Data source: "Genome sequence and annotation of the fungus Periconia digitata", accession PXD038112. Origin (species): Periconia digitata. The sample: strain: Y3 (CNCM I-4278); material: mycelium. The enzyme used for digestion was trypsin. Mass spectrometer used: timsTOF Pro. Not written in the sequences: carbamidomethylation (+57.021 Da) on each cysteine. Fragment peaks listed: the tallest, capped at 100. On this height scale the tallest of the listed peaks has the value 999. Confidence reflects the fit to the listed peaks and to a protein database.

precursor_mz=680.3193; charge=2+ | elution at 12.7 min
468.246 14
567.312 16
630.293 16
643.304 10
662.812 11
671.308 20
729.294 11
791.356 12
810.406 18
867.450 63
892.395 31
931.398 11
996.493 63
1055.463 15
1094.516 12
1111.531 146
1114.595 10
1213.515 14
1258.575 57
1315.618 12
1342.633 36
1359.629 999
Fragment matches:
468.246  y4
567.312  y5
671.308  parent-H2O++
867.450  y8
892.395  b8
996.493  y9
1055.463  b9
1094.516  y10-NH3
1111.531  y10
1213.515  b11
1258.575  y11
1359.629  parent
Putative IDs:
#1 TFDEGKDVYTGK - 99%
Modifications: none; Monoisotopic mass: 1358.6354 Da; Mass error: -8.4 ppm; Share of listed intensity explained: 91%; Protein match: Protein disulfide-isomerase (PDIGIT_LOCUS11602, A0A9W4UND8); Position in protein: 198-209; Taxon: Periconia digitata; Measured neutral mass: 1358.624 Da